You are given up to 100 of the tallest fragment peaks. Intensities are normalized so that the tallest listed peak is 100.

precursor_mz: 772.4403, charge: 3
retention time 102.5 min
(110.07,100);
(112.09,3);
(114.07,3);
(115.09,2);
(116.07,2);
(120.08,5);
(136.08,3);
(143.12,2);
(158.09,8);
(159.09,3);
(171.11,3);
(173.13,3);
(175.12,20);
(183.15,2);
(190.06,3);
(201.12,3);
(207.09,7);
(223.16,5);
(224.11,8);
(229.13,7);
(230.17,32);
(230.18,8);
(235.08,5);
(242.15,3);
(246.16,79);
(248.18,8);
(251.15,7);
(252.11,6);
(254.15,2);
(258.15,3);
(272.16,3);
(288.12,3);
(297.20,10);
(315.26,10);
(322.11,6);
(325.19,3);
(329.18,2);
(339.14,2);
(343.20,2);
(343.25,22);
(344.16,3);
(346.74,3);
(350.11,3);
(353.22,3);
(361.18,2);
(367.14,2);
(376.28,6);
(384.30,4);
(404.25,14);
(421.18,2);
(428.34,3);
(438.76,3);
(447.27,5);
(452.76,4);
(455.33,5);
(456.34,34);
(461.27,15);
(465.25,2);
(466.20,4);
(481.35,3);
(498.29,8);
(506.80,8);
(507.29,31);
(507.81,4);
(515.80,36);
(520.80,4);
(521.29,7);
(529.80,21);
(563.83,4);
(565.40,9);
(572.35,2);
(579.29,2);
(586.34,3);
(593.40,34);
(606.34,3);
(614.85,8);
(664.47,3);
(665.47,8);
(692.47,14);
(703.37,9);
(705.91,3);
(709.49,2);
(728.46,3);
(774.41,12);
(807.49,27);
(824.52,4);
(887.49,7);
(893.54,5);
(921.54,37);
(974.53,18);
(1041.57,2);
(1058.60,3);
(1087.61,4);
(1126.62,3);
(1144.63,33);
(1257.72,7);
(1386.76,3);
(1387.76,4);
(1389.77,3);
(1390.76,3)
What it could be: {"(+229.16)-ILHVDNHIGISIAGLTADAR": 0.99}
PTMs: a TMT 6/10/11-plex tag on the N-terminus | Calculated mass: 2314.2960 Da | Share of listed intensity explained: 76% | Cleavages seen: 16 of 19 | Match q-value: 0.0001 | Protein match: Proteasome subunit alpha type-1 (PSMA1, P25786) | Organism: Homo sapiens
Fragment annotation:
| m/z | ion |
|---|---|
| 175.12 | y1 +R |
| 246.16 | y2 +A |
| 361.18 | y3 +D |
| 703.37 | y7 |
| 774.41 | y8 +A |
| 887.49 | y9 +I |
| 974.53 | y10 +S |
| 1087.61 | y11 +I |
| 1144.63 | y12 +G |
| 1257.72 | y13 +I |
| 343.25 | b1 +(+229.16)-I |
| 456.34 | b2 +L |
| 593.40 | b3 +H |
| 297.20 | b3(2+) |
| 692.47 | b4 +V |
| 346.74 | b4(2+) |
| 807.49 | b5 +D |
| 404.25 | b5(2+) |
| 921.54 | b6 +N |
| 461.27 | b6(2+) |
| 1058.60 | b7 +H |
| 529.80 | b7(2+) |
| 586.34 | b8(2+) +I |
| 614.85 | b9(2+) +G |
| 158.09 | y1-17 |
| 229.13 | y2-17 |
| 344.16 | y3-17 |
| 1126.62 | y12-18 |
| 452.76 | b6-17(2+) |
| 1041.57 | b7-17 |
| 520.80 | b7-18(2+) |
| 521.29 | b7-17(2+) |
| 606.34 | b9-17(2+) |
| 705.91 | b11-18(2+) |
| 315.26 | a1 |
| 428.34 | a2 |
| 565.40 | a3 |
| 664.47 | a4 |
| 893.54 | a6 |
| 143.12 | int IG-28 |
| 171.11 | int IG |
| 173.13 | int IS-28 |
| 201.12 | int IS |
| 223.16 | int LH-28 |
| 224.11 | int NH-28 |
| 242.15 | int IAG |
| 251.15 | int LH |
| 252.11 | int NH |
| 254.15 | int SIA-18 |
| 258.15 | int GIS |
| 272.16 | int SIA |
| 288.12 | int TAD |
| 329.18 | int SIAG |
| 343.20 | int AGLT |
| 367.14 | int DNH |
| 465.25 | int LHVD |
| 466.20 | int HVDN |
| 110.07 | imm(H) |
| 112.09 | imm(R-17) |
| 230.17 | intact tag |

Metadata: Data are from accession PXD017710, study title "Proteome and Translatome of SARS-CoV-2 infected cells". Sample source (organism): Homo sapiens. Experimental condition: run type: fraction series; material: cells; fraction: 8. The peptides come from proteins digested with trypsin. These are HCD spectra acquired on Q Exactive HF.